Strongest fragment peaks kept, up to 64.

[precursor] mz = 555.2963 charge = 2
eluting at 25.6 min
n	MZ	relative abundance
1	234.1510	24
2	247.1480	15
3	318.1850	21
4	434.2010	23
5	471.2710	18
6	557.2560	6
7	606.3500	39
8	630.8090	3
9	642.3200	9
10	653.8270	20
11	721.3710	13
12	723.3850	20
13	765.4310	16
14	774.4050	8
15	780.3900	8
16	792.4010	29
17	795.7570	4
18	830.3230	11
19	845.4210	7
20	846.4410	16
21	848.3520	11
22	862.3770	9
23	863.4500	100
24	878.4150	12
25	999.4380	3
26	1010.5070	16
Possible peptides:
#1 VFAADGLTTSK (confident)
Modified residues: none; Error: +1.4 ppm; Matched intensity: 54%; Cleavages seen: 5 of 10; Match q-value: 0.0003; Source protein: peptidylprolyl isomerase (CHLRE_16g675550v5, A0A2K3CVE9); Location: 31-41; Species: Chlamydomonas reinhardtii; Stretches of unproven order: G6-K11
Matched peaks:
606.35,y6
721.37,y7
792.40,y8
863.45,y9
1010.51,y10
247.15,b2
318.19,b3
774.41,y8-H2O
845.42,y9-H2O

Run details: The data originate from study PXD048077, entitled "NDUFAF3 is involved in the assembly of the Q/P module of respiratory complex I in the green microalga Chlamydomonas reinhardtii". The sample originates from Chlamydomonas reinhardtii. Experimental condition: material: purified mitochondria; extract: immunoprecipitation eluate. Protease: trypsin. Spectrometer: Q Exactive.